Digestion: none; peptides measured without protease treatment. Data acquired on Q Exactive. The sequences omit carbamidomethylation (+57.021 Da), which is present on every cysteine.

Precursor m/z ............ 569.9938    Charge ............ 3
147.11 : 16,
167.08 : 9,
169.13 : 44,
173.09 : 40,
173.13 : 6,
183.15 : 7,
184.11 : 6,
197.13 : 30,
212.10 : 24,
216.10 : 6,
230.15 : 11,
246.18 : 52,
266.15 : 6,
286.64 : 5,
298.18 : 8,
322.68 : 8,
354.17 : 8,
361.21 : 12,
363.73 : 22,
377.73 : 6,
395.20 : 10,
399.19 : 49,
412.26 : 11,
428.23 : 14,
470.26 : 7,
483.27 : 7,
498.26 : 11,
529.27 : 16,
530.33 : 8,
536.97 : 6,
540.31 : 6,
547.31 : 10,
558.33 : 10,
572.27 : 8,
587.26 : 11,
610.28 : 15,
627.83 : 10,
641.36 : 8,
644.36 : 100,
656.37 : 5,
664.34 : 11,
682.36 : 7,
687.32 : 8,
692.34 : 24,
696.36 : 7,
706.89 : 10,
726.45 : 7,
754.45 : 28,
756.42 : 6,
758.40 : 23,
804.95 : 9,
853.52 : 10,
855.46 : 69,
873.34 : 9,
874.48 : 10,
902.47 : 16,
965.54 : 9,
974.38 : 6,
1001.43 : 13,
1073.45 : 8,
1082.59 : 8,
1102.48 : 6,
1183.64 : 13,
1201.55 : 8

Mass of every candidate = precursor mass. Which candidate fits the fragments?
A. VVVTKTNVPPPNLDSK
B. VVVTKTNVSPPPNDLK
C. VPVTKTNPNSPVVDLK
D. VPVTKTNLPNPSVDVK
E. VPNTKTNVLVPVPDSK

Answer D: VPVTKTNLPNPSVDVK.

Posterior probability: 99%
Labelled peaks: 644.36 y6+ | 855.46 y8+ | 246.18 y2+ | 399.19 int PSVD | 169.13 a2+ | 197.13 b2+ | 212.10 int PN | 758.40 y7+ | 147.11 y1+ | 610.28 int PNPSVD | 428.23 y8++ | 1183.64 y11+ | 361.21 y3+ | 230.15 int TK | 498.26 int PSVDV | 547.31 y5+ | 706.89 y13++ | 853.52 b8+ | 804.95 y15++ | 298.18 int PVT | 322.68 y6++ | 641.36 int PVTKTN | 1082.59 y10+ | 756.42 y14++ | 184.11 int PN-CO | 536.97 y15+++ | 216.10 int TN | 656.37 y12++